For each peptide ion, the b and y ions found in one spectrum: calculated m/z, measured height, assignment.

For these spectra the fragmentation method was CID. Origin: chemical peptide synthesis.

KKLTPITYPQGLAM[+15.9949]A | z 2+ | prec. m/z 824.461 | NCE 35
237.090/2 y2
257.197/2 b2
308.127/7 y3
370.281/4 b3
421.212/1 y4
471.329/23 b4
478.233/5 y5
568.382/3 b5
606.292/2 y6
614.358/4 b11^2
670.900/13 b12^2
681.466/20 b6
703.344/100 y7
706.419/42 b13^2
760.413/2 y14^2
779.937/60 b14^2
782.513/25 b7
866.408/26 y8
945.577/81 b8
967.455/12 y9
1042.630/3 b9
1170.688/15 b10
1177.592/29 y11
1227.710/5 b11
1278.640/6 y12
1340.794/22 b12
1391.724/2 y13
1411.831/17 b13

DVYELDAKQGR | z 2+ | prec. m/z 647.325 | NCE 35
215.103/5 b2
232.140/5 y2
280.169/2 y5^2
337.683/1 y6^2
360.199/17 y3
378.166/9 b3
394.225/8 y7^2
458.746/9 y8^2
488.294/18 y4
507.209/16 b4
531.759/5 b9^2
540.278/100 y9^2
559.331/46 y5
560.269/9 b10^2
589.812/31 y10^2
620.293/7 b5
674.358/51 y6
735.320/6 b6
787.442/44 y7
806.357/5 b7
916.485/25 y8
1062.510/4 b9
1079.548/13 y9

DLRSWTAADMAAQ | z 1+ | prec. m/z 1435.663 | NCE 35
830.416/1 b7
901.453/29 b8
1016.480/92 b9
1147.520/5 b10
1207.552/4 y11
1218.557/4 b11
1289.594/15 b12
1320.636/100 y12

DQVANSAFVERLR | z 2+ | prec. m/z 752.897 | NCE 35
244.093/3 b2
288.203/2 y2
343.161/2 b3
444.304/5 y3
445.764/1 y7^2
489.280/13 y8^2
546.301/1 y9^2
573.347/1 y4
581.820/3 y10^2
631.354/5 y11^2
672.415/2 y5
686.310/28 b7
695.383/100 y12^2
819.484/2 y6
890.521/1 y7
977.553/2 y8
1217.591/2 b11
1330.675/3 b12

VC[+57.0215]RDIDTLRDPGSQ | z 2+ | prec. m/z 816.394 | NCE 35
388.183/22 y4
416.207/3 b3
487.242/4 b8^2
503.210/2 y5
531.234/15 b4
565.293/8 b9^2
622.806/100 b10^2
644.318/3 b5
659.311/3 y6
671.333/8 b11^2
686.844/5 y12^2
699.843/1 b12^2
743.359/10 b13^2
759.345/73 b6
766.860/1 y13^2
772.395/7 y7
860.393/2 b7
873.442/55 y8
973.477/3 b8
988.469/4 y9
1101.553/11 y10
1129.578/3 b9
1216.580/3 y11
1244.605/29 b10

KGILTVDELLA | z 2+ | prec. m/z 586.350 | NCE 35
203.139/5 y2
412.292/4 b4
485.284/23 b9^2
513.340/2 b5
541.826/100 b10^2
560.293/2 y5
612.408/3 b6
760.409/1 y7
856.477/3 b8
969.562/46 b9

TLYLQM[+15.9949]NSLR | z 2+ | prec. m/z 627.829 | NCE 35
215.139/8 b2
288.203/3 y2
375.235/5 y3
378.202/17 b3
382.690/5 y6^2
439.232/3 y7^2
489.278/11 y4
491.286/6 b4
520.763/100 y8^2
577.305/5 y9^2
619.345/24 b5
636.313/13 y5
764.372/33 y6
766.380/3 b6
877.456/26 y7
880.423/2 b7
967.455/1 b8
1040.519/25 y8
1080.539/2 b9